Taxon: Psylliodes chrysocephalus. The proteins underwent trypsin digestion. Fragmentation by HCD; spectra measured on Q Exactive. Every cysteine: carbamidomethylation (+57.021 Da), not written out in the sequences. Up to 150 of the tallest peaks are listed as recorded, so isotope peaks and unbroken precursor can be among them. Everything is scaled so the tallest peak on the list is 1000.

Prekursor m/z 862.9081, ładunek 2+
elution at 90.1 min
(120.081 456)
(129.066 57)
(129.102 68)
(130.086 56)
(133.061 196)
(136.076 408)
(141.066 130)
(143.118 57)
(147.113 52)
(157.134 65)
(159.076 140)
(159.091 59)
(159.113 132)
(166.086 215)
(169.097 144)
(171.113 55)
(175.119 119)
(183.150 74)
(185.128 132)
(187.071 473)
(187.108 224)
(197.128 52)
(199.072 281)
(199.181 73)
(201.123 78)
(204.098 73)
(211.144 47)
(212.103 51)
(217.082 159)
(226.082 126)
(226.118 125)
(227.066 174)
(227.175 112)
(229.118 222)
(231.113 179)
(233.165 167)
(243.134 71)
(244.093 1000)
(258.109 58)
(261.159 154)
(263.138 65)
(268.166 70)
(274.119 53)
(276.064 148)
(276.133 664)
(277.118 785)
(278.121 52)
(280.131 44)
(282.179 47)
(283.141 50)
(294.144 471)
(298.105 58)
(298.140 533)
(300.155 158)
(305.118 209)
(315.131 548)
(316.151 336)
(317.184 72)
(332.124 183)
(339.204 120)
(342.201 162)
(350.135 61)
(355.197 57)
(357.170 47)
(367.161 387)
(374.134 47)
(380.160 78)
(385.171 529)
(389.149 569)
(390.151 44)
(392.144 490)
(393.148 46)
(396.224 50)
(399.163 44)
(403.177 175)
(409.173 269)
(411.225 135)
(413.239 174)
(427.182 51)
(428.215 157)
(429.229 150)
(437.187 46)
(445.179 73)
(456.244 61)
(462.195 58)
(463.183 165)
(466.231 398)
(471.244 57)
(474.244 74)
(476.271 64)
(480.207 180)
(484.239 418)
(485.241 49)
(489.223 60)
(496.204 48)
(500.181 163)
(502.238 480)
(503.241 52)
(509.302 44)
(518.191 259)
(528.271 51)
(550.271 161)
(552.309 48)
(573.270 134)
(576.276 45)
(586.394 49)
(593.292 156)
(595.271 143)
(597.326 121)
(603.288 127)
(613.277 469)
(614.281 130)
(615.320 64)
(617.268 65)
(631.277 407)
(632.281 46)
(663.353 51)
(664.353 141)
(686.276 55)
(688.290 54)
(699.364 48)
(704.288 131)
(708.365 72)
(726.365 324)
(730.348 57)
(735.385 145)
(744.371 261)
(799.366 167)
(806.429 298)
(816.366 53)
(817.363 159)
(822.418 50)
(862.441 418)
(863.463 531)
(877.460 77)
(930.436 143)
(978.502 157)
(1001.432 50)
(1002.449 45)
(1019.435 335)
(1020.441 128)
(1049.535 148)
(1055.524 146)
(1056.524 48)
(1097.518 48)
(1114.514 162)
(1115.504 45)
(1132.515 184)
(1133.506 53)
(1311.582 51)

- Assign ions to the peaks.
  166.086 (y1) | 294.144 (y2) | 409.173 (y3) | 480.207 (y4) | 593.292 (y5) | 217.082 (b2) | 316.151 (b3) | 403.177 (b4) | 744.371 (b7) | 1019.435 (b9) | 1132.515 (b10) | 276.133 (y2-18) | 277.118 (y2-17) | 392.144 (y3-17) | 462.195 (y4-18) | 463.183 (y4-17) | 199.072 (b2-18) | 298.140 (b3-18) | 385.171 (b4-18) | 484.239 (b5-18) | 613.277 (b6-18) | 726.365 (b7-18) | 1001.432 (b9-18) | 1114.514 (b10-18) | 300.155 (internal LAD) | 315.131 (internal ADQ) | 342.201 (internal VEL) | 389.149 (internal LCD) | 413.239 (internal DLLA) | 428.215 (internal LADQ) | 518.191 (internal ELCD) | 120.081 (immonium F) | 278.121 (y2-17 iso1) | 390.151 (internal LCD iso1) | 393.148 (y3-17 iso1) | 485.241 (b5-18 iso1) | 614.281 (b6-18 iso1) | 1020.441 (b9 iso1)

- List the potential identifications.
  ESVSVELCDLLADQF
How sure: almost certain

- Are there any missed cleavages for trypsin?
  None present.

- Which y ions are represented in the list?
  y1, y2, y3, y4 and y5.